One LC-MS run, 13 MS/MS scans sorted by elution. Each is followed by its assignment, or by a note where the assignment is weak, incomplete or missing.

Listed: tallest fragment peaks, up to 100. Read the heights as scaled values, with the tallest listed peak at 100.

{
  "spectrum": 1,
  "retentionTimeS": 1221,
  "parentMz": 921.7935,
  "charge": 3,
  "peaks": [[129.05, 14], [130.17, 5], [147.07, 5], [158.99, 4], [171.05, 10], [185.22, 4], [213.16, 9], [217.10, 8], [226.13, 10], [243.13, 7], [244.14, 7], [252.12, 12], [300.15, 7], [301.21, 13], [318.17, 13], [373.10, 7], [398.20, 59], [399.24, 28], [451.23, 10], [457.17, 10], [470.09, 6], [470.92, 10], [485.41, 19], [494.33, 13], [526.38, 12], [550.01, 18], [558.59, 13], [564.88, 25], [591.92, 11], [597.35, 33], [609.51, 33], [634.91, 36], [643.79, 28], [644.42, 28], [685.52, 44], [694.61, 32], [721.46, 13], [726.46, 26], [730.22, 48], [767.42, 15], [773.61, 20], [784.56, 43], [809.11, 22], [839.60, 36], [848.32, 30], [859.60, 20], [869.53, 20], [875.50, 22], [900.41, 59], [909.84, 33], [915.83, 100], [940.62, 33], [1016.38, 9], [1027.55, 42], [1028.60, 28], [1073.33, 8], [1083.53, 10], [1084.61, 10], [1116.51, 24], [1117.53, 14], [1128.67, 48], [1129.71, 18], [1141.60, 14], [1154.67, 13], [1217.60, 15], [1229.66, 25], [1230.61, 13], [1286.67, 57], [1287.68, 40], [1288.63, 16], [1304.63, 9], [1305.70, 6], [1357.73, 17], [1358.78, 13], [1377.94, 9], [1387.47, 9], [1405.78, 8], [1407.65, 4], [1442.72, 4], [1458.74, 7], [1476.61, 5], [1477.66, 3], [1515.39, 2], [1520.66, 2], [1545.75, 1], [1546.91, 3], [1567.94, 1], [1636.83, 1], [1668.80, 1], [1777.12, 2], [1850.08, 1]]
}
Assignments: none made
Likeliest peptide: no peptide assigned

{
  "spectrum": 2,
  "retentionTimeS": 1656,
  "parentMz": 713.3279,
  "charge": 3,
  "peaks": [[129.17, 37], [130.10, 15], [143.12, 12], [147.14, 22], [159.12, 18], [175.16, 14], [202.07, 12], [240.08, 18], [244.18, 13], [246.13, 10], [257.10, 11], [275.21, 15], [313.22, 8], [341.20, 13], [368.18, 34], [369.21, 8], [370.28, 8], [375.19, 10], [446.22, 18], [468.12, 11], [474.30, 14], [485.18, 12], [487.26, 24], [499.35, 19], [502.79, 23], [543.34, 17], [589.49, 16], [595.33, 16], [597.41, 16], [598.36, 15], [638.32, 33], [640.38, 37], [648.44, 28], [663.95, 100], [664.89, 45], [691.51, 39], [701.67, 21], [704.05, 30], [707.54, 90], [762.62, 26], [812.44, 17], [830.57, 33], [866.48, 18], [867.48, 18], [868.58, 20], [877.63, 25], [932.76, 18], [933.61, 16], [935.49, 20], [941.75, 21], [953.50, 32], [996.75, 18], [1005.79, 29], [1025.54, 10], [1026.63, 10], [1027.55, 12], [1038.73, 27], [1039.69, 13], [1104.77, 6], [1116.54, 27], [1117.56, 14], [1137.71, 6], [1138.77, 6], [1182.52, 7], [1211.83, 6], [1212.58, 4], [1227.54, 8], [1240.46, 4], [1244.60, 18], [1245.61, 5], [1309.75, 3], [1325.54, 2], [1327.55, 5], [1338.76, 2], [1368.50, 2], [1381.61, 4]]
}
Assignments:
- y1, 175.16
- y2, 246.13
- y4, 446.22
- y6, 648.44
- y8, 866.48
- y9, 953.50
- y10, 1116.54
- y11, 1244.60
- y12, 1381.61
- y12 2+, 691.51
- y13 3+, 485.18
- y14 2+, 762.62
- y16 2+, 877.63
- y17 2+, 941.75
- y18 2+, 1005.79
- b2, 257.10
- b2 2+, 129.17
- y5-H2O, 543.34
- y11-NH3, 1227.54
- y16-H2O 2+, 868.58
- y18-H2O 2+, 996.75
- b2-NH3, 240.08
- b3-NH3, 368.18
- b5-H2O, 597.41
- b9-H2O 2+ or y14-H2O 3+, 502.79
- parent-H2O 3+, 707.54
- b3-NH3 M+1, 369.21
- y10 M+1, 1117.56
- y11 M+1, 1245.61
Likeliest peptide: QQQMVAAHQYSFASDGE(+14.02)AR
Reliability: 50%
Competing matches: QQQMVAAHQYSFASDGEAR(+14.02) (confidence 25%); QQQMVAAHQYSFASD(+14.02)GEAR (confidence 25%)
The doubt is over which residue is modified.
Protein: Tensin-3 (Tns3, Q5SSZ5)
Protein's organism: Mus musculus

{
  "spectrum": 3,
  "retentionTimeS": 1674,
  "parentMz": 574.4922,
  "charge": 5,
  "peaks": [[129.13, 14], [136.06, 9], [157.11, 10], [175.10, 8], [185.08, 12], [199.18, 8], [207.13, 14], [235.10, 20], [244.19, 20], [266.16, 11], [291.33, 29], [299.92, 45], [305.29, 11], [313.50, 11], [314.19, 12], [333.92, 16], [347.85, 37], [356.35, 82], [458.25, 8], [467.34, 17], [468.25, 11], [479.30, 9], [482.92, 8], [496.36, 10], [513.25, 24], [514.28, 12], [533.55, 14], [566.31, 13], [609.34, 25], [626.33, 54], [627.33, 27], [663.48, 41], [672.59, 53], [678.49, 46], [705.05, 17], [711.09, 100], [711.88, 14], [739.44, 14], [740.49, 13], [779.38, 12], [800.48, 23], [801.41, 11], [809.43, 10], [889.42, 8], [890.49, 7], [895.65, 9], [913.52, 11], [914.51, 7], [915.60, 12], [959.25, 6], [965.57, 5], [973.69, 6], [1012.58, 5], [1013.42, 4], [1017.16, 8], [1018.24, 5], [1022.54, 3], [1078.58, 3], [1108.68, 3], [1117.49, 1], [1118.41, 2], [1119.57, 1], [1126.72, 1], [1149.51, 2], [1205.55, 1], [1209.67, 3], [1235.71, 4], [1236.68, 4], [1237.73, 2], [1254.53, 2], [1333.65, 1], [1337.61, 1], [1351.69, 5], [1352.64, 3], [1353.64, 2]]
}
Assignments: none made
Likeliest peptide: none found

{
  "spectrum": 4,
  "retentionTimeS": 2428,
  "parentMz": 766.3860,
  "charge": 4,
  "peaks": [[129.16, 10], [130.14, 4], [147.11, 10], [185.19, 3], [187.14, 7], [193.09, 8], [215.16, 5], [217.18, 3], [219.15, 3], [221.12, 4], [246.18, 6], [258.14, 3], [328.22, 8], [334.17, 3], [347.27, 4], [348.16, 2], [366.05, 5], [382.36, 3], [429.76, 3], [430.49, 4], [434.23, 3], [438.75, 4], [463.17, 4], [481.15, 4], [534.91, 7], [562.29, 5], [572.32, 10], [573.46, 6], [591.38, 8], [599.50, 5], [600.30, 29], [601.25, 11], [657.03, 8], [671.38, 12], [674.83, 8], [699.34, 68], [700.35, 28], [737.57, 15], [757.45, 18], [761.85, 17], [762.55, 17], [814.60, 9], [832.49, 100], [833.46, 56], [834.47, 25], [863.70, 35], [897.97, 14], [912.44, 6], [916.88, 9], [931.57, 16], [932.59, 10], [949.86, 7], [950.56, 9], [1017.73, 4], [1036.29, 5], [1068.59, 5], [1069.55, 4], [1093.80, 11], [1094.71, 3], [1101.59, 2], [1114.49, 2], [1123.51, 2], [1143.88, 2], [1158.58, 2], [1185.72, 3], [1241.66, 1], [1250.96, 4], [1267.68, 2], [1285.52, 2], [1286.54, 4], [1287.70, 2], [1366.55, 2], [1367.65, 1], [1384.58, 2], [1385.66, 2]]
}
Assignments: none made
Likeliest peptide: unassigned

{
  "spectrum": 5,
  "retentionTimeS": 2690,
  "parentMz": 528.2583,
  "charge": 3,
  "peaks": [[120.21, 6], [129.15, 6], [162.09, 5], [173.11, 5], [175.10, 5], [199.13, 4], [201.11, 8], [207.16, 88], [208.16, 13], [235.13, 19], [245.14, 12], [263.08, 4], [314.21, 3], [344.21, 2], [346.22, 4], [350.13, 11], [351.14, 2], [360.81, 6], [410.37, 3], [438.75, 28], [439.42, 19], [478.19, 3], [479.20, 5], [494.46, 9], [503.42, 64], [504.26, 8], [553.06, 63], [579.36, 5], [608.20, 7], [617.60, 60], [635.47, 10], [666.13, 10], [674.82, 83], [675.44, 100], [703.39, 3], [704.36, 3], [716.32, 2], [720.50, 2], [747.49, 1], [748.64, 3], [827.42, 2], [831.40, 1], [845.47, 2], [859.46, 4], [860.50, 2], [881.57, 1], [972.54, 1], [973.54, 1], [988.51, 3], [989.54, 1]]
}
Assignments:
- y1, 175.10
- y4, 346.22
- y7, 720.50
- y7 2+, 360.81
- y8 2+, 410.37
- y9 2+, 438.75
- y10 2+, 503.42
- y11 2+, 553.06
- y12 2+, 617.60
- y13 2+, 674.82
- y14 2+, 748.64
- b2, 235.13
- b3, 350.13
- b4, 479.20
- y7-NH3, 703.39
- y9-NH3, 859.46
- y10-NH3, 988.51
- y10-H2O 2+, 494.46
- y13-H2O 2+, 666.13
- a2, 207.16
- imm F, 120.21
- b3 M+1, 351.14
- y9-NH3 M+1, 860.50
- y10-NH3 M+1, 989.54
Likeliest peptide: SFDEVEGVFGR(+14.02)GGGR
Reliability: 99%
Competing matches: none
Precursor error: -0.3 ppm
Protein: GRB10-interacting GYF protein 2 (Gigyf2, Q6Y7W8)
Protein's organism: Mus musculus
Order taken from the database: F9-R11

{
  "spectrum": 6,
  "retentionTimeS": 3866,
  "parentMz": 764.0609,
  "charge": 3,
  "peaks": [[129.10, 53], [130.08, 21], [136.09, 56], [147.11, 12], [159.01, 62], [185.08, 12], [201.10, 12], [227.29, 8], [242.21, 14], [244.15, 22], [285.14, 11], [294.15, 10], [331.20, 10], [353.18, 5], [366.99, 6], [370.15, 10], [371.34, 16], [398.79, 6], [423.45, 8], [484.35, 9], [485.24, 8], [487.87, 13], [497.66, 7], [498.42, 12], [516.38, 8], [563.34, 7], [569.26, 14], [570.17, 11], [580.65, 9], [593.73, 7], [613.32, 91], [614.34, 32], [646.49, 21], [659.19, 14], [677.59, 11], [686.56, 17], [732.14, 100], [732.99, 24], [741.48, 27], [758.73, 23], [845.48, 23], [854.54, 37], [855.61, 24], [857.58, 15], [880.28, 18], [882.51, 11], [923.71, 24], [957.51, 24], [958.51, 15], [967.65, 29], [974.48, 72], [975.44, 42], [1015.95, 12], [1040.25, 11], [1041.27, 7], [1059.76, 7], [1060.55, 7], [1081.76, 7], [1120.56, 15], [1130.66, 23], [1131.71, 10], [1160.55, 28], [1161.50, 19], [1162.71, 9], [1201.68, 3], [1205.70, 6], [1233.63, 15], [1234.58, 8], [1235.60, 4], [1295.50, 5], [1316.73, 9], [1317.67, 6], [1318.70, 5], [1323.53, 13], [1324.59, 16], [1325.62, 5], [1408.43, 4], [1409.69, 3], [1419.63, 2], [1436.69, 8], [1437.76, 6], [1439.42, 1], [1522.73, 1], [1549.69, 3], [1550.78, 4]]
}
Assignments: none made
Likeliest peptide: no confident match

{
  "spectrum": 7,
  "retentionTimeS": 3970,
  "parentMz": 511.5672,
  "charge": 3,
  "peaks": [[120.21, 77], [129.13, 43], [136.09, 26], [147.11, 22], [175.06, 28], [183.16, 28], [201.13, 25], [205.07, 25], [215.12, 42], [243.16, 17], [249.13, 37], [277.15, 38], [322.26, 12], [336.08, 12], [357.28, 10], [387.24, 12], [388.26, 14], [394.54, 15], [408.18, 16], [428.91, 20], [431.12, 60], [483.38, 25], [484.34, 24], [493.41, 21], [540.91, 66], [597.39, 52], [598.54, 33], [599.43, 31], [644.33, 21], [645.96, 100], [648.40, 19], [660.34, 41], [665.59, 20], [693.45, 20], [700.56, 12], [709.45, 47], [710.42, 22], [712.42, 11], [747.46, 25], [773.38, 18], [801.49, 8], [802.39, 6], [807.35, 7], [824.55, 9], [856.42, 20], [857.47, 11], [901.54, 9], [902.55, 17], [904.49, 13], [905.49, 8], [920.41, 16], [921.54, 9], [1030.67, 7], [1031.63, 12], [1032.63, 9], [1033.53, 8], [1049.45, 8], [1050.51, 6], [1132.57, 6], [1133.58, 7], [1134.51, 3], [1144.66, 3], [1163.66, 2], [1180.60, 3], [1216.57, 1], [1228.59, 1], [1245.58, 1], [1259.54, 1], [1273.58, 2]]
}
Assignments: none made
Likeliest peptide: unidentified

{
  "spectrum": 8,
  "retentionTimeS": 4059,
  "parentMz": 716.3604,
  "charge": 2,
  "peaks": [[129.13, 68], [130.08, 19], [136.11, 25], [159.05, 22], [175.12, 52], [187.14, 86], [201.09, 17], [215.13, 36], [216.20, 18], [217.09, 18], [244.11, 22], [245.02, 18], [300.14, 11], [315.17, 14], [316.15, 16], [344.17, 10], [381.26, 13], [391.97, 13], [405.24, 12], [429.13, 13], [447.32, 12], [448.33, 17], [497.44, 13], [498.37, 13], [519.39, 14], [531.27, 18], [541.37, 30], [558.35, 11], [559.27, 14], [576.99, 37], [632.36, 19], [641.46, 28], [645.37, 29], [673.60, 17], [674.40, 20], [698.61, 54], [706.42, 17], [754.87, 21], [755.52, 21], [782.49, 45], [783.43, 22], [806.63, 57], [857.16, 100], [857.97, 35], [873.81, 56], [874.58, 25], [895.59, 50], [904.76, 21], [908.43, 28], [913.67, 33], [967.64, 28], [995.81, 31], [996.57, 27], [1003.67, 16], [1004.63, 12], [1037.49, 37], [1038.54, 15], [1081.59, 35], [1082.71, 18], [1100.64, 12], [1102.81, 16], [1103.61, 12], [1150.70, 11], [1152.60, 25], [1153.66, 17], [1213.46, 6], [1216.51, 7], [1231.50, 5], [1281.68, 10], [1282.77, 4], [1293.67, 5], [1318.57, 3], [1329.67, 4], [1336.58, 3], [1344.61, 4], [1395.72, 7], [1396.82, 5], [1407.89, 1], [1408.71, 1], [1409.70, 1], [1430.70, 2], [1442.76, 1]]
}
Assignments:
- y1, 175.12
- y8, 1003.67
- y10, 1231.50
- y11, 1344.61
- b2, 201.09
- b3, 316.15
- b4, 429.13
- b5, 558.35
- y10-H2O, 1213.46
- imm W, 159.05
- y8 M+1, 1004.63
Likeliest peptide: SLDIEESIWSPR
Reliability: 25%
Competing matches: something else (confidence 75%)

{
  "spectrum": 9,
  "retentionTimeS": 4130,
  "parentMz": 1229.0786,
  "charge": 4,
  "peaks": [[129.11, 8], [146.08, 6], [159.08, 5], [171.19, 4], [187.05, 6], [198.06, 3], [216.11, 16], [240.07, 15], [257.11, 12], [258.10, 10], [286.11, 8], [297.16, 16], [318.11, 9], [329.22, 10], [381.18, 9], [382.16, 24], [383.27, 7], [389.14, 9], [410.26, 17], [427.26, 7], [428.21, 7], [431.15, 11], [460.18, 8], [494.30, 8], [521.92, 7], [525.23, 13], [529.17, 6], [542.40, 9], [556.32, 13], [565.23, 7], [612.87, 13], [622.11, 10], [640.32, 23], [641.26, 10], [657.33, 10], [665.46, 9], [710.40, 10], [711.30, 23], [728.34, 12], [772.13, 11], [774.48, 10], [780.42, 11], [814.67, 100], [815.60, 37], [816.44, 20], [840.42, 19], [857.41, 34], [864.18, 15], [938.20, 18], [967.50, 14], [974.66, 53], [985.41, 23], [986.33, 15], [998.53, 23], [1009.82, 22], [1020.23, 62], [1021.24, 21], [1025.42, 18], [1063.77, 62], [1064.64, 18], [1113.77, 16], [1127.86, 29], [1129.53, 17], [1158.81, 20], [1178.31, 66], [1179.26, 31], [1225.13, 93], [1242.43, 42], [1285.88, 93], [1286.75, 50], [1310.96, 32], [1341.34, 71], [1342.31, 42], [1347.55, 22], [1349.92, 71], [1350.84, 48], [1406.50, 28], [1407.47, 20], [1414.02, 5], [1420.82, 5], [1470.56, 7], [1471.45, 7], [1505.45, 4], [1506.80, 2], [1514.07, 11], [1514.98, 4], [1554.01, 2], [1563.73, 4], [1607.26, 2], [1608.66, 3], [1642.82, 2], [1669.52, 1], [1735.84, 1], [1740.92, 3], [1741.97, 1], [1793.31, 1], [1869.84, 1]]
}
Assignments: none made
Likeliest peptide: not identified

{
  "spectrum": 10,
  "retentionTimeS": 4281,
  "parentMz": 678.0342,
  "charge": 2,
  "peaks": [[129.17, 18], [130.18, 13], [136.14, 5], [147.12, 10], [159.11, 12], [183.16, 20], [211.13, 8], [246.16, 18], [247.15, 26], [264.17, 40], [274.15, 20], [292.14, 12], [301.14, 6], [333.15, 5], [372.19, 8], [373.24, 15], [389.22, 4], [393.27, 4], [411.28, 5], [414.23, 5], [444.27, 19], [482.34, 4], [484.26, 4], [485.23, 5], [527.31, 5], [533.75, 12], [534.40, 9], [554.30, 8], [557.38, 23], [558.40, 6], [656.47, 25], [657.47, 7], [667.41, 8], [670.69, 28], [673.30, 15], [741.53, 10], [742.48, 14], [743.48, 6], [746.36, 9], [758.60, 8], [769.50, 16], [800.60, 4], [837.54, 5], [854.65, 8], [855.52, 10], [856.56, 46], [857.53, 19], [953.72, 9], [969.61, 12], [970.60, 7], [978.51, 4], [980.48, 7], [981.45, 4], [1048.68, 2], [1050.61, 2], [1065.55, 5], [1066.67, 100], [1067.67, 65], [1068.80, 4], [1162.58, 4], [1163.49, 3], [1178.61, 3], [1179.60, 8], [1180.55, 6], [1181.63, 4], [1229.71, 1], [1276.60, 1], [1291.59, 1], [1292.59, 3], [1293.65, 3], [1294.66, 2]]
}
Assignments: none made
Likeliest peptide: none found

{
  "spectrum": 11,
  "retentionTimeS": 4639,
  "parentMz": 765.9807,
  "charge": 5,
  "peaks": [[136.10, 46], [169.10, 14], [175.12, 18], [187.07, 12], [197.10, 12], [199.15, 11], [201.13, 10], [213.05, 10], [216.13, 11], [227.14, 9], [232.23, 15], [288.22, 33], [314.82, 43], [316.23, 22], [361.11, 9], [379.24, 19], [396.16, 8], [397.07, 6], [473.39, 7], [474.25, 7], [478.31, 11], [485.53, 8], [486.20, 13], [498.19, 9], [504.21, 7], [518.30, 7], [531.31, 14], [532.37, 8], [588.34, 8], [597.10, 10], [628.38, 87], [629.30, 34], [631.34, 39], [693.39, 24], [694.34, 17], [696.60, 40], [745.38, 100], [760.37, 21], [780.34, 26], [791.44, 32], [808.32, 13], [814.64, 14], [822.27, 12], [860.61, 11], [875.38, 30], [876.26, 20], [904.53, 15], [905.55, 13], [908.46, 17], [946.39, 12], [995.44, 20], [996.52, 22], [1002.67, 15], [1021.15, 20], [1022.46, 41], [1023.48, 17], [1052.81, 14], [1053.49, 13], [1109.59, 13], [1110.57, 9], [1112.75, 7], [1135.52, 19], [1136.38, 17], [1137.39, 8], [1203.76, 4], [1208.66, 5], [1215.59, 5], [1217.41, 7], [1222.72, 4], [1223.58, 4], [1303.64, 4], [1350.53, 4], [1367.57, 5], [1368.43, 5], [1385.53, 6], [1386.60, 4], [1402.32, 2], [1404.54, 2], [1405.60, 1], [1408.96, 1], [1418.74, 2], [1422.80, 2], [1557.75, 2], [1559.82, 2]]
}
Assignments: none made
Likeliest peptide: not identified

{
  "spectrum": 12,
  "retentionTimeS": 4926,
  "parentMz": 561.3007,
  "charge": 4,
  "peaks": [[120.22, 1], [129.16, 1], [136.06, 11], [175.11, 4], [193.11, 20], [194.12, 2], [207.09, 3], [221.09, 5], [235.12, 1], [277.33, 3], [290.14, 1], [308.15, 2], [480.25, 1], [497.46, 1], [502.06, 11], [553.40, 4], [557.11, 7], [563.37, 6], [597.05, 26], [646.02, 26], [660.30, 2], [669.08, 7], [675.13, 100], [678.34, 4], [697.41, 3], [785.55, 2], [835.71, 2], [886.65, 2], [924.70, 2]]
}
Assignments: none made
Likeliest peptide: unassigned

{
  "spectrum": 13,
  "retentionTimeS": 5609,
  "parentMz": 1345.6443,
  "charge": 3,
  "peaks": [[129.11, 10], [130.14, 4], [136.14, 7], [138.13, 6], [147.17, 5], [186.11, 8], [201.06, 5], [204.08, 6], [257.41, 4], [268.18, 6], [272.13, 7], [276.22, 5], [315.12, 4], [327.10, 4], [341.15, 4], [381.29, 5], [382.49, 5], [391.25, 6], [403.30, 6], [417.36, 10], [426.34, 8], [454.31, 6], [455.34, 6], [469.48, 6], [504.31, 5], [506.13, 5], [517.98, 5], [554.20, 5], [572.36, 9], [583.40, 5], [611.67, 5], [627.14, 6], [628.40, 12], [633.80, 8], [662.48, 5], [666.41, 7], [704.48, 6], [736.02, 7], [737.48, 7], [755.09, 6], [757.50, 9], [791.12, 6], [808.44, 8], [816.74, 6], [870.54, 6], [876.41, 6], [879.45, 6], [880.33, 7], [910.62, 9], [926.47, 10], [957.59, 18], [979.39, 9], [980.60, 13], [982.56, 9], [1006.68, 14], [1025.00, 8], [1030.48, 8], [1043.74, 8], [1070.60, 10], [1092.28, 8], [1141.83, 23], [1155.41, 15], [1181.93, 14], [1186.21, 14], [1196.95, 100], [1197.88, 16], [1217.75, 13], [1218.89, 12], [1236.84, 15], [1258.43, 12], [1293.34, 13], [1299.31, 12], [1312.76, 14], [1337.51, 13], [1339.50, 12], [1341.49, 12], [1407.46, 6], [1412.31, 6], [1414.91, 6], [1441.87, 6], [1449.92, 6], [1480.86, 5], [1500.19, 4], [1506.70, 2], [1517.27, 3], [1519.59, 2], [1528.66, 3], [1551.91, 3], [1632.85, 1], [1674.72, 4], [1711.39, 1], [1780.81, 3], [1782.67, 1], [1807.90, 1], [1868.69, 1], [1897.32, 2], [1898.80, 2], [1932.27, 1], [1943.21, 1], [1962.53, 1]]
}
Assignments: none made
Likeliest peptide: not identified

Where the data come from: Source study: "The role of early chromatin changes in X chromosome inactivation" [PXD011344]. The sample derives from Mus musculus. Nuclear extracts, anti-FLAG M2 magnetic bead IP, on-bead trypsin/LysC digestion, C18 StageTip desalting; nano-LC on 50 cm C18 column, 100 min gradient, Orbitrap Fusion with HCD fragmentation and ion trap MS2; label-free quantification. Sample conditions: strain: TX1072 female embryonic stem cell line or derived clone; material: embryonic stem cell nuclear extract; extract: anti-FLAG immunoprecipitation, on-bead digest. Cleaved with trypsin. Data were collected with HCD fragmentation on Orbitrap Fusion. The fragment scans are low resolution (about ±0.5 m/z).